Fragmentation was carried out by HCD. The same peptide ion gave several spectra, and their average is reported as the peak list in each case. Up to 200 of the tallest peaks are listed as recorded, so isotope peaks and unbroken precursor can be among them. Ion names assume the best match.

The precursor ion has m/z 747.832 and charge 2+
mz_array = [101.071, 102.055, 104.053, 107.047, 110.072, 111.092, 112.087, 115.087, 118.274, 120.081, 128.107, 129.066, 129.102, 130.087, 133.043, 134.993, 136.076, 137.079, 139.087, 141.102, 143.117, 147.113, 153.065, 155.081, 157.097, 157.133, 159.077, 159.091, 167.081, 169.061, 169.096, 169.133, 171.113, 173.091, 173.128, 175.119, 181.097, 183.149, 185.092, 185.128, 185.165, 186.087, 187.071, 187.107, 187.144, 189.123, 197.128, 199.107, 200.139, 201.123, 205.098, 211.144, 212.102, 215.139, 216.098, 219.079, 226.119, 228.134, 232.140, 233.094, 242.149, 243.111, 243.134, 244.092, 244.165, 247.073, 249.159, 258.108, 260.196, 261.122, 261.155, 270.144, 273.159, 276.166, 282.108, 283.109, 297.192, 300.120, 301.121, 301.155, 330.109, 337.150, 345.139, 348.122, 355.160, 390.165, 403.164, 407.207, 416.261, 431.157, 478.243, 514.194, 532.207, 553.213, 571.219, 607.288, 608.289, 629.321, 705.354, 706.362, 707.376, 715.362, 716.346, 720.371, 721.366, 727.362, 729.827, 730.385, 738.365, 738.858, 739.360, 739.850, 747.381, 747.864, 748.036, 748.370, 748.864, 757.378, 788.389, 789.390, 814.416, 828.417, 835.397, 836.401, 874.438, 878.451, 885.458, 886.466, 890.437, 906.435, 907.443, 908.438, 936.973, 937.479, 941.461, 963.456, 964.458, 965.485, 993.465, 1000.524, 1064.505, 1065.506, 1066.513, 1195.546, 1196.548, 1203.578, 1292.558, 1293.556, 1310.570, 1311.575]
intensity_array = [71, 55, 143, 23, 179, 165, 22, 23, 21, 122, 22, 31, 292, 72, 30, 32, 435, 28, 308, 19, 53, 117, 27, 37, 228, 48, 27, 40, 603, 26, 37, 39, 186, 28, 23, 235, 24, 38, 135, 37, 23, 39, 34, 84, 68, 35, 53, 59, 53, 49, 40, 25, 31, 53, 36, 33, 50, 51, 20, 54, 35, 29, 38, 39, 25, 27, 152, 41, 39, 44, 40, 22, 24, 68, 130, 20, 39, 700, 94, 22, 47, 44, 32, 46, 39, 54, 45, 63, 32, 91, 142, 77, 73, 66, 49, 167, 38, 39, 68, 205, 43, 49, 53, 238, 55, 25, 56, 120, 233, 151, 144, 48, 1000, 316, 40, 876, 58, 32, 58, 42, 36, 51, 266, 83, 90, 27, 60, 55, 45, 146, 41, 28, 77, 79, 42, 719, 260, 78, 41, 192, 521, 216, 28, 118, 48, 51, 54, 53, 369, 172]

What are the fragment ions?
101.071 [int GA-CO], 102.055 [imm(E)], 104.053 [imm(M)], 112.087 [imm(R-NH3)], 129.066 [int GA], 157.097 [a2], 159.077 [int TG], 167.081 [b2-H2O], 175.119 [y1], 185.092 [b2], 187.071 [int AD], 205.098 [int MT-CO], 215.139 [int IE-CO], 219.079 [int DM-CO], 233.094 [int MT], 243.134 [int IE], 244.092 [int GAD], 247.073 [int DM], 276.166 [y2], 282.108 [b3-H2O], 283.109 [b3-H2O 13C], 300.120 [b3], 301.121 [b3 13C], 330.109 [int DMT-H2O], 345.139 [int TGAD], 348.122 [int DMT], 403.164 [a4], 407.207 [y3], 431.157 [b4], 478.243 [y4], 514.194 [b5-H2O], 532.207 [b5], 571.219 [b6-H2O], 607.288 [y5], 608.289 [y5 13C], 720.371 [y6], 721.366 [y6 13C], 835.397 [y7], 836.401 [y7 13C], 906.435 [y8], 907.443 [y8 13C], 908.438 [y8 13C2], 963.456 [y9], 964.458 [y9 13C], 1064.505 [y10], 1065.506 [y10 13C], 1066.513 [y10 13C2], 1195.546 [y11], 1196.548 [y11 13C], 1292.558 [y12-H2O], 1293.556 [y12-H2O 13C], 1310.570 [y12], 1311.575 [y12 13C]

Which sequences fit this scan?
[Acetyl]-AADMTGADIEAMTR (99%)

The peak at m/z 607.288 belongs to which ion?
Identity of m/z 607.288: y5 - the last 5 residues (EAMTR), charge 1+.